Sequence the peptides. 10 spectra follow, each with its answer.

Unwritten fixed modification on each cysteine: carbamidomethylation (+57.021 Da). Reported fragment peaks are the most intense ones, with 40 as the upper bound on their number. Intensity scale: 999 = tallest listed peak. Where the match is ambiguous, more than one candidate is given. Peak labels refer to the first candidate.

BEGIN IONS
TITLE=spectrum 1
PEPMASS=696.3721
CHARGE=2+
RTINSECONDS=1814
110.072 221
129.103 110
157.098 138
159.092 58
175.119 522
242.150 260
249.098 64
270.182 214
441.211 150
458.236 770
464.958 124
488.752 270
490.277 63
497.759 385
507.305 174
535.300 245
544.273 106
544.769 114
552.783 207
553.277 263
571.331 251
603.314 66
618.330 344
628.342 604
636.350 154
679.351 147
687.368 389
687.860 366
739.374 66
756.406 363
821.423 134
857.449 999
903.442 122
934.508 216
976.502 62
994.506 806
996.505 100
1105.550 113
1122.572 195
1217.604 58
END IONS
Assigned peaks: 175.119 y1, 458.236 y4, 628.342 y6, 756.406 y7, 857.449 y8, 994.506 y9, 497.759 y9++, 1122.572 y10, 618.330 y11++, 157.098 b2, 270.182 b3, 535.300 b5, 636.350 b6, 821.423 b8, 934.508 b9, 441.211 y4-NH3, 739.374 y7-NH3, 976.502 y9-H2O, 488.752 y9-H2O++, 1105.550 y10-NH3, 552.783 y10-H2O++, 553.277 y10-NH3++, 129.103 a2, 507.305 a5, 687.368 precursor-H2O++, 687.860 precursor-NH3++, 242.150 internal LQ, 110.072 immonium H
Candidates:
1. GVLQHTQGLPADR	99%
PTMs: none; Theoretical neutral mass: 1390.7317 Da; Intensity explained: 87%; Bond coverage: 9 of 12; Residues whose order the peaks leave open: G1-V2, P10-D12

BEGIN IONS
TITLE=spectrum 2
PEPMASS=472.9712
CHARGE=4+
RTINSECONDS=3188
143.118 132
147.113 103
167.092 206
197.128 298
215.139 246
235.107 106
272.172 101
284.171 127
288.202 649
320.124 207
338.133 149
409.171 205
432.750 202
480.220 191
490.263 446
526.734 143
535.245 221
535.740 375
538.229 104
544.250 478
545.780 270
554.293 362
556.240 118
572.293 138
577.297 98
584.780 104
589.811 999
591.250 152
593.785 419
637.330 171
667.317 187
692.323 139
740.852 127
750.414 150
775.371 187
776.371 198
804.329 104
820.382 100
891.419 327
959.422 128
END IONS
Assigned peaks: 147.113 y1, 284.171 y2, 480.220 y7++, 544.250 y8++, 593.785 y9++, 667.317 y10++, 740.852 y11++, 776.371 y12++, 338.133 b3, 409.171 b4, 556.240 b5, 535.245 y8-H2O++, 535.740 y8-NH3++, 584.780 y9-H2O++, 320.124 b3-H2O, 538.229 b5-H2O
Candidates:
1. SSYAFFVQTCREEHK	99%
PTMs: only the fixed ones; Theoretical neutral mass: 1887.8574 Da; Intensity explained: 36%; Bond coverage: 8 of 14; Residues whose order the peaks leave open: S1-Y3, T9-E13

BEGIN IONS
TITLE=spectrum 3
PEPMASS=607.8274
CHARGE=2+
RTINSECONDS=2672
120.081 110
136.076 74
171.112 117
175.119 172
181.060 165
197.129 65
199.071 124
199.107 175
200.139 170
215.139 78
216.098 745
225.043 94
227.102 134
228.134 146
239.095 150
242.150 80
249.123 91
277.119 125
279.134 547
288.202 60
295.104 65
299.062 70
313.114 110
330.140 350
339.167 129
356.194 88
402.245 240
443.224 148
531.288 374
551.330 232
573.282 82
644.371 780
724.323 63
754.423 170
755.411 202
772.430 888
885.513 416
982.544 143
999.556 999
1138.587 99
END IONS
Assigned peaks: 175.119 y1, 288.202 y2, 402.245 y3, 531.288 y4, 644.371 y5, 772.430 y6, 885.513 y7, 999.556 y8, 216.098 b2, 330.140 b3, 443.224 b4, 754.423 y6-H2O, 199.071 b2-NH3, 313.114 b3-NH3, 200.139 internal NL-CO, 228.134 internal NL, 242.150 internal LQ, 356.194 internal QNL
Candidates:
1. SQNLQLENLR	99%
PTMs: none; Theoretical neutral mass: 1213.6415 Da; Intensity explained: 67%; Bond coverage: 8 of 9; Residues whose order the peaks leave open: S1-Q2

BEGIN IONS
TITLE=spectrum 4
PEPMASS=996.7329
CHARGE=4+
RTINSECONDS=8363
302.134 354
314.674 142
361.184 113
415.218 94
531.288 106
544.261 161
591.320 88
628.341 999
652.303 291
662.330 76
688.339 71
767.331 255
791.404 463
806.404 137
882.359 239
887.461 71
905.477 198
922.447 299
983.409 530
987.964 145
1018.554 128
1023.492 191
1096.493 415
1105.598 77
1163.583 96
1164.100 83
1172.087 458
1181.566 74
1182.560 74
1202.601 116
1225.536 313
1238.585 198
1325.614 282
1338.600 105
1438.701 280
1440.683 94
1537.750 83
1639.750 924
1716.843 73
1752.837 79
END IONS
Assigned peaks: 361.184 y3, 531.288 y5, 628.341 y6, 314.674 y6++, 791.404 y7, 922.447 y8, 1023.492 y9, 1181.566 y11, 1238.585 y12, 1325.614 y13, 1182.560 y11 isotope
Candidates:
1. TYNSIMKCDIDIRKDLYANNVMSGGTTMYPGIADR	90%
PTMs: only the fixed ones; Theoretical neutral mass: 3982.8686 Da; Intensity explained: 33%; Bond coverage: 9 of 34; Residues whose order the peaks leave open: T1-M22, G25-T26, G31-I32, A33-R35

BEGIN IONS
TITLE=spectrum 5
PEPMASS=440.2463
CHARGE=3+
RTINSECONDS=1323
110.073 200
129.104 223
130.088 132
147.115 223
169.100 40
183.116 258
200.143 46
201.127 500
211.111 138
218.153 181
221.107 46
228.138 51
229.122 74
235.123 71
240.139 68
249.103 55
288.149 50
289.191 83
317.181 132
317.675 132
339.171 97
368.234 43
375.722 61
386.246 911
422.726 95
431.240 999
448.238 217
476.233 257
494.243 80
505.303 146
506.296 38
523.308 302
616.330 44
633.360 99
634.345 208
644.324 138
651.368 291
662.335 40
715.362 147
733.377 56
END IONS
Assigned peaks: 147.115 y1, 218.153 y2, 289.191 y3, 386.246 y4, 523.308 y5, 651.368 y6, 375.722 y7++, 129.104 y1-H2O, 130.088 y1-NH3, 200.143 y2-H2O, 201.127 y2-NH3, 368.234 y4-H2O, 634.345 y6-NH3, 317.675 y6-NH3++, 431.240 y8-NH3++, 169.100 internal PA, 228.138 internal QV, 235.123 internal HP, 240.139 internal PAA, 110.073 immonium H
Candidates:
1. [Acetyl]-REIQVQHPAAK	99%
PTMs: acetylation on the N-terminus; Theoretical neutral mass: 1317.7153 Da; Intensity explained: 68%; Bond coverage: 7 of 10; Residues whose order the peaks leave open: R1-Q4

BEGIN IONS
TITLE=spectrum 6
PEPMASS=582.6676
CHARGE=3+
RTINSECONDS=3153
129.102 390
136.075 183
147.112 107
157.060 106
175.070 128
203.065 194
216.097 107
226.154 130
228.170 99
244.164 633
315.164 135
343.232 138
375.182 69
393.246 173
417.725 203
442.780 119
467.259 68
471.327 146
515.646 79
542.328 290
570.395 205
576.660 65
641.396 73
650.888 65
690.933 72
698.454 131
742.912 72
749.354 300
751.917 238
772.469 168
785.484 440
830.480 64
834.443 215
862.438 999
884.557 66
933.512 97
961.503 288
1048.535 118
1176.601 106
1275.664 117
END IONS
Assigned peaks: 147.112 y1, 244.164 y2, 343.232 y3, 471.327 y4, 570.395 y5, 698.454 y6, 785.484 y7, 393.246 y7++, 884.557 y8, 442.780 y8++, 690.933 y13++, 772.469 y14++, 203.065 b2, 749.354 b7, 375.182 b7++, 862.438 b8, 961.503 b9, 1048.535 b10, 1176.601 b11, 1275.664 b12, 751.917 b14++, 129.102 y1-H2O, 226.154 y2-H2O, 742.912 b14-H2O++, 175.070 a2, 834.443 a8, 933.512 a9, 576.660 precursor-H2O+++, 216.097 internal SQ, 228.170 internal VK, 315.164 internal VSQ, 136.075 immonium Y
Candidates:
1. SDYIRGGIVSQVKVPK	99%
PTMs: none; Theoretical neutral mass: 1744.9836 Da; Intensity explained: 87%; Bond coverage: 11 of 15; Residues whose order the peaks leave open: S1-D2, I4-G7

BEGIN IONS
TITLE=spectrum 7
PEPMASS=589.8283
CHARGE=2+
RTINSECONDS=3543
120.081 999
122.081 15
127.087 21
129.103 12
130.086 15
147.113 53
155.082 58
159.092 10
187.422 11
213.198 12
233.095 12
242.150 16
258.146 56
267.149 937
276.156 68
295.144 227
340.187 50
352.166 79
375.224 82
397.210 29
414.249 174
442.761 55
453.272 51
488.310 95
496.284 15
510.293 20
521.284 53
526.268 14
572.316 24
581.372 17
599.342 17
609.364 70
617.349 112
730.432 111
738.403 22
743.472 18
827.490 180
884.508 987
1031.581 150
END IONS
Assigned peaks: 147.113 y1, 276.156 y2, 375.224 y3, 488.310 y4, 617.349 y5, 730.432 y6, 827.490 y7, 414.249 y7++, 884.508 y8, 442.761 y8++, 1031.581 y9, 295.144 b2, 352.166 b3, 129.103 y1-H2O, 130.086 y1-NH3, 258.146 y2-H2O, 599.342 y5-H2O, 267.149 a2, 127.087 internal GP-CO, 155.082 internal GP, 340.187 internal PLE, 397.210 internal GPLE, 453.272 internal PLEL, 120.081 immonium F
Candidates:
1. FFGPLELVEK	99%
PTMs: none; Theoretical neutral mass: 1177.6383 Da; Intensity explained: 93%; Bond coverage: 9 of 9; Residues whose order the peaks leave open: none

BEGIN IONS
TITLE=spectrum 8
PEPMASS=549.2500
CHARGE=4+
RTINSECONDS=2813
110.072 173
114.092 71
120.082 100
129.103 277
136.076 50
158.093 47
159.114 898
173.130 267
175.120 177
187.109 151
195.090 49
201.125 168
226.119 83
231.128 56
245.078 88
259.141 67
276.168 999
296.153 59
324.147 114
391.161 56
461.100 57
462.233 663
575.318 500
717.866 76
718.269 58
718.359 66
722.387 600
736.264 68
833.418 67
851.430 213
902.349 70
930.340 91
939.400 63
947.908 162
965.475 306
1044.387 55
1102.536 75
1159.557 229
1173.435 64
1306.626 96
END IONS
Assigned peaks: 175.120 y1, 276.168 y2, 462.233 y4, 575.318 y5, 722.387 y6, 851.430 y7, 965.475 y8, 1102.536 y9, 158.093 y1-NH3, 259.141 y2-NH3, 833.418 y7-H2O, 114.092 a1, 245.078 internal DE, 391.161 internal NEF, 110.072 immonium H, 120.082 immonium F
Candidates:
1. [Acetyl]-VCDEDKFRHNEFIGETR	90%
PTMs: acetylation on the N-terminus; Theoretical neutral mass: 2192.9909 Da; Intensity explained: 56%; Bond coverage: 8 of 16; Residues whose order the peaks leave open: V1-R8, G14-E15

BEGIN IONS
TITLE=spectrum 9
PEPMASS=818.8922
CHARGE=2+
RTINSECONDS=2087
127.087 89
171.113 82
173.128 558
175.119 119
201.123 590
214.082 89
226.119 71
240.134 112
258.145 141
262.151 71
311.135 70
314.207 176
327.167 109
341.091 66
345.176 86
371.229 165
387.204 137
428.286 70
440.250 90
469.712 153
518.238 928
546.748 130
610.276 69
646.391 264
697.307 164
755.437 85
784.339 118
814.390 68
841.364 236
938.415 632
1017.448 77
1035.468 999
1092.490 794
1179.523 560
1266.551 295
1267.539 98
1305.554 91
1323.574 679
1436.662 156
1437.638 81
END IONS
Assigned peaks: 175.119 y1, 262.151 y2, 610.276 y6, 697.307 y7, 784.339 y8, 841.364 y9, 938.415 y10, 469.712 y10++, 1035.468 y11, 518.238 y11++, 1092.490 y12, 546.748 y12++, 1179.523 y13, 1266.551 y14, 1323.574 y15, 1436.662 y16, 201.123 b2, 314.207 b3, 371.229 b4, 1017.448 y11-H2O, 1305.554 y15-H2O, 440.250 b5-H2O, 173.128 a2, 171.113 internal LG, 240.134 internal LGS-H2O, 258.145 internal LGS, 345.176 internal LGSS
Candidates:
1. SLLGSSGPPGSSSSSSSR	99%
PTMs: none; Theoretical neutral mass: 1635.7700 Da; Intensity explained: 86%; Bond coverage: 13 of 17; Residues whose order the peaks leave open: S1-L2

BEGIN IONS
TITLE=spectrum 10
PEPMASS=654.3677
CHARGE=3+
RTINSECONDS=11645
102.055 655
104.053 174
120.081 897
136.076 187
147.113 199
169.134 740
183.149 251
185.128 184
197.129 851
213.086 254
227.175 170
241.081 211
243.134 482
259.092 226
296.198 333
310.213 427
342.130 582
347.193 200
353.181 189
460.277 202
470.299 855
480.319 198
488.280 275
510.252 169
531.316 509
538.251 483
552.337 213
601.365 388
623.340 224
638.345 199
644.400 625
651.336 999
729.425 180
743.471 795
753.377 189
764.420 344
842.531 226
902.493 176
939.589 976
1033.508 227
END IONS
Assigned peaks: 147.113 y1, 347.193 y3, 460.277 y4, 531.316 y5, 644.400 y6, 743.471 y7, 842.531 y8, 939.589 y9, 470.299 y9++, 213.086 b2, 342.130 b3, 538.251 b5, 651.336 b6, 764.420 b7, 623.340 a6, 169.134 internal PV-CO, 185.128 internal LA, 197.129 internal PV, 227.175 internal LL, 241.081 internal EE-H2O, 243.134 internal LE, 259.092 internal EE, 296.198 internal PVV, 310.213 internal PVL, 480.319 internal PVVLA, 552.337 internal PVLLE, 102.055 immonium E
Candidates:
1. PDEPVLLEEPVVLALAEK	99%
PTMs: none; Theoretical neutral mass: 1960.0769 Da; Intensity explained: 78%; Bond coverage: 13 of 17; Residues whose order the peaks leave open: P1-D2, P4-V5, A16-E17

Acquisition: Sample species: Homo sapiens. Fragmentation was done with HCD.